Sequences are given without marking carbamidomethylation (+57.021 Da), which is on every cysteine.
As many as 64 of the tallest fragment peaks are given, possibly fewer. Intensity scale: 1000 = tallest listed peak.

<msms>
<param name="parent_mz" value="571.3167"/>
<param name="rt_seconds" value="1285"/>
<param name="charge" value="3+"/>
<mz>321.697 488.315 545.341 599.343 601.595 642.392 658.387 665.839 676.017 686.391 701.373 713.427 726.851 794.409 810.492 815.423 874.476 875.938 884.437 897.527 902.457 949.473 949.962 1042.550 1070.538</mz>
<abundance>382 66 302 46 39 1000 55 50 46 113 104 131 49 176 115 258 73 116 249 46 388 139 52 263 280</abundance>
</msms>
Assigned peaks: {"488.315": "y4", "545.341": "y5", "642.392": "y6", "321.697": "y6(2+)", "713.427": "y7", "810.492": "y8", "897.527": "y9", "686.391": "b6", "815.423": "b7", "902.457": "b8", "1070.538": "b10", "884.437": "b8-H2O", "658.387": "a6", "1042.550": "a10"}
Matches:
- SESRLIESPAPGIISR (confidence 90%)
Modifications: none; Calculated mass: 1710.9264 Da; Cleavages seen: 7 of 15; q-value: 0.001; Protein: ATP synthase subunit alpha, chloroplastic (atpA, P56757); Precursor neutral mass: 1710.928 Da; Order not fixed by the main ion series: S1-I6, I13-R16

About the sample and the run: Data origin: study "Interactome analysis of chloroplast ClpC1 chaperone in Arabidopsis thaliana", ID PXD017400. The sample was sourced from Arabidopsis thaliana. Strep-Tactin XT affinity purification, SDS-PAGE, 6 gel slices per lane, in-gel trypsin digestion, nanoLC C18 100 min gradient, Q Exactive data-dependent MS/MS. The digesting enzyme was trypsin. Mass spectrometer: Q Exactive.